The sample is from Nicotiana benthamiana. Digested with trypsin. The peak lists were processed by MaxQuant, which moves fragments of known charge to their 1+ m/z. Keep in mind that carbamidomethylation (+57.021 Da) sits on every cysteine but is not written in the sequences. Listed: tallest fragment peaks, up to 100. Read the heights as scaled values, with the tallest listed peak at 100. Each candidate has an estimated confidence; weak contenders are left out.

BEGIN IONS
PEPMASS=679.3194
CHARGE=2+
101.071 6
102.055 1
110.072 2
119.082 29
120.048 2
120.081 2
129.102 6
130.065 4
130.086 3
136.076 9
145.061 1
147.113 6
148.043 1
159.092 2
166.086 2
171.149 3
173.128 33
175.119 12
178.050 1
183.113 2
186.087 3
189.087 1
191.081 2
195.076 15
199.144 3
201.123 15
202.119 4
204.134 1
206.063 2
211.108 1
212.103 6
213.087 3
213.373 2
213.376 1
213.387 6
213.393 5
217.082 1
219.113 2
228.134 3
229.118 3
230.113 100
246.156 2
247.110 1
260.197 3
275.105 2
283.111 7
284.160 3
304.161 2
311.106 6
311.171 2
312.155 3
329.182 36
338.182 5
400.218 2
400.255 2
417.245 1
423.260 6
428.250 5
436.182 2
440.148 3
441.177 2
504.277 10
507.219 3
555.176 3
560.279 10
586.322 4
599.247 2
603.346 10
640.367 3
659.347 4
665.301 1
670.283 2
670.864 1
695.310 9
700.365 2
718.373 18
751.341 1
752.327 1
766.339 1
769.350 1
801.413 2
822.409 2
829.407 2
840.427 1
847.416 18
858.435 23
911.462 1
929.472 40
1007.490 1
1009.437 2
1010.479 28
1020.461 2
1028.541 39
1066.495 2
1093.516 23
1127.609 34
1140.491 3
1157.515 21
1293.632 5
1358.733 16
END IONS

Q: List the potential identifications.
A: TVM[Oxidation]YEDVSLER
Confidence in the match: 99%

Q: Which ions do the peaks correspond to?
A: {"175.119": "y1", "304.161": "y2", "417.245": "y3", "504.277": "y4", "603.346": "y5", "718.373": "y6", "847.416": "y7", "1010.479": "y8", "1157.515": "y9", "201.123": "b2", "400.218": "y3-NH3", "586.322": "y5-NH3", "700.365": "y6-H2O", "829.407": "y7-H2O", "1093.516": "y9-CH4SO", "1140.491": "y9-NH3", "183.113": "b2-H2O", "284.160": "b3-CH4SO", "173.128": "a2", "440.148": "internal M[Oxidation]YE", "555.176": "internal M[Oxidation]YED", "102.055": "immonium E", "136.076": "immonium Y"}

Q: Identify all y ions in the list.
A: y1, y2, y3, y4, y5, y6, y7, y8 and y9.

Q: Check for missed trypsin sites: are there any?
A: There are none.

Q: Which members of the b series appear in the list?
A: b2.